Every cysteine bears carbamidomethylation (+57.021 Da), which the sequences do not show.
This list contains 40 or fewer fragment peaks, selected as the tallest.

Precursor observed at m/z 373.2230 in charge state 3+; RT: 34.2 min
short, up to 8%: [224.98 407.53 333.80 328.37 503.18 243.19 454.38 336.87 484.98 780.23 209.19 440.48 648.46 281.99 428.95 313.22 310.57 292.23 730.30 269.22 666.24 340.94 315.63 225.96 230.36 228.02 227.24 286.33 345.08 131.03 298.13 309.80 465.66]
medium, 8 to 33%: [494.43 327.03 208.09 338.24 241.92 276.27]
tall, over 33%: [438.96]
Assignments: {"y2": 310.57, "y5^2+": 333.80, "y3": 407.53, "y7^2+": 438.96, "y8^2+": 503.18}
Assignment: IQPLMKPYK
ID confidence: 98%
Mods: none
Chemical formula: C53H88N12O12S
Theoretical neutral mass: 1116.6365 Da
Error: +9.5 ppm
Cleavages seen: 5 of 8
Measured neutral mass: 1116.647 Da
Order not shown by the fragments: P3-L4, M5-K6, Y8-K9

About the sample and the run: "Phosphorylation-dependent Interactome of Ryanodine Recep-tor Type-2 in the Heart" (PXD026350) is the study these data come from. Source species: Mus musculus. Experimental condition: material: heart ventricle lysate. Protease for the digest: trypsin. The mass spectrometer used was LTQ Orbitrap Discovery, with CID as the fragmentation method. MS2 resolution: low (0.5 m/z tolerance).